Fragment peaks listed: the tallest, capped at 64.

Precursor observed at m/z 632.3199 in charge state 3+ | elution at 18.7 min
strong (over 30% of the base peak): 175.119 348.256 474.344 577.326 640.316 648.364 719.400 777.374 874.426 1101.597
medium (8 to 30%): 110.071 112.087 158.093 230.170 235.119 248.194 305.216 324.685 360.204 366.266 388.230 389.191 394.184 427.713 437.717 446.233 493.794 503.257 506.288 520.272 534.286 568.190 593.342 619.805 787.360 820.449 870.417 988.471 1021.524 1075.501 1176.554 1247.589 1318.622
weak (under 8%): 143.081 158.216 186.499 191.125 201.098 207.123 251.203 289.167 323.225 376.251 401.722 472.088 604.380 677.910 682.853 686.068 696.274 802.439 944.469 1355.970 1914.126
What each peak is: 175.119 (y1 +R); 388.230 (y3 +NV); 503.257 (y4 +D); 640.316 (y5 +H); 777.374 (y6 +H); 389.191 (y6++); 874.426 (y7 +P); 437.717 (y7++); 988.471 (y8 +N); 1075.501 (y9 +S); 1176.554 (y10 +T); 1247.589 (y11 +A); 1318.622 (y12 +A); 506.288 (b3 +(+304.21)-GGS); 577.326 (b4 +A); 648.364 (b5 +A); 719.400 (b6 +A); 820.449 (b7 +T); 1021.524 (b9 +SN); 158.093 (y1-NH3); 802.439 (b7-H2O); 619.805 (b11-NH3++); 143.081 (internal AA); 207.123 (internal PH-CO); 235.119 (internal PH); 110.071 (immonium H); 112.087 (immonium R-NH3); 305.216 (cleaved tag)
Peptide: (+304.21)-GGSAAATSNPHHDNVR
Confidence: very strong, 99%
Modifications: a TMTpro tag on the N-terminus
Elemental formula: C71[13C]7H124N26[15N]2O27
Monoisotopic mass: 1893.9366 Da
Backbone bonds with an ion: 12 of 15
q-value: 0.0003
Measured neutral mass: 1893.938 Da
Order not shown by the fragments: G1-S3, N14-V15

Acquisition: The biological source of the sample is Rattus norvegicus. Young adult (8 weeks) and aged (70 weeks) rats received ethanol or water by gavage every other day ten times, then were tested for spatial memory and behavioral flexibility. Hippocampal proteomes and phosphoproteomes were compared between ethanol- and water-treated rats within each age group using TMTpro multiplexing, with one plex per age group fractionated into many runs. Conditions of this sample: material: hippocampus; time: aged (70 weeks old at start); extract: phosphopeptide enrichment; tmt mix: ethanol gavage and water gavage rats; fraction: 5. Cleavage enzyme: trypsin. The mass spectrometer used for acquisition was Q Exactive HF.